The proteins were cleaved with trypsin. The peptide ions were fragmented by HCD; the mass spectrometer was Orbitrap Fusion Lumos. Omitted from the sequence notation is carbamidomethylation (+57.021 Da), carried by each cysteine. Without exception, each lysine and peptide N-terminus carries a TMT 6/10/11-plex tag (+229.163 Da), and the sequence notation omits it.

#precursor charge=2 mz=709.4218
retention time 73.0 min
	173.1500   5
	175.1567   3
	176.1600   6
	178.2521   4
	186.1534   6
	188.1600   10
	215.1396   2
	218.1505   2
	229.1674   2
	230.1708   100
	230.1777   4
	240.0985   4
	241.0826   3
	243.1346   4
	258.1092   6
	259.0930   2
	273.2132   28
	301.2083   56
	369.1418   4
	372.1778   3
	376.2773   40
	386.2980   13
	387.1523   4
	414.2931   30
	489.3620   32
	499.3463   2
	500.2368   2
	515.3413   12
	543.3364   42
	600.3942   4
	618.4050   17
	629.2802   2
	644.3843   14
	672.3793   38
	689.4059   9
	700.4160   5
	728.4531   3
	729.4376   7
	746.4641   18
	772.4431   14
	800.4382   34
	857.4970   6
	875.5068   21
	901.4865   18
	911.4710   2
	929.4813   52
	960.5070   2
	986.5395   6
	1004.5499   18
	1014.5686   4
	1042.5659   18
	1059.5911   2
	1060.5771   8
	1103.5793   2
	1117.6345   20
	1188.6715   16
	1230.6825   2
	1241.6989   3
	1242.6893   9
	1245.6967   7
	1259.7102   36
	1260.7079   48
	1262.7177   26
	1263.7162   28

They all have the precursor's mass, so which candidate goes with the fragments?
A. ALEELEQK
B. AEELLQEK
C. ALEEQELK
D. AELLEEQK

ALEEQELK, candidate C. b and y ions with a match: 10 for A, 6 for B, 14 for C and 6 for D.

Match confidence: 99%
What each peak is: 376.28 is y1 +K | 489.36 is y2 +L | 618.41 is y3 +E | 746.46 is y4 +Q | 875.51 is y5 +E | 1004.55 is y6 +E | 1117.63 is y7 +L | 301.21 is b1 +A | 414.29 is b2 +L | 543.34 is b3 +E | 672.38 is b4 +E | 800.44 is b5 +Q | 929.48 is b6 +E | 1042.57 is b7 +L | 600.39 is y3-H2O | 728.45 is y4-H2O | 729.44 is y4-NH3 | 857.50 is y5-H2O | 986.54 is y6-H2O | 911.47 is b6-H2O | 273.21 is a1 | 386.30 is a2 | 515.34 is a3 | 644.38 is a4 | 772.44 is a5 | 901.49 is a6 | 1014.57 is a7 | 700.42 is precursor-H2O^2 | 215.14 is internal LE-CO | 240.10 is internal EQ-H2O | 241.08 is internal EE-H2O | 243.13 is internal LE | 258.11 is internal EQ | 259.09 is internal EE | 369.14 is internal EEQ-H2O | 372.18 is internal LEE | 387.15 is internal EEQ | 500.24 is internal LEEQ | 230.17 is tag ion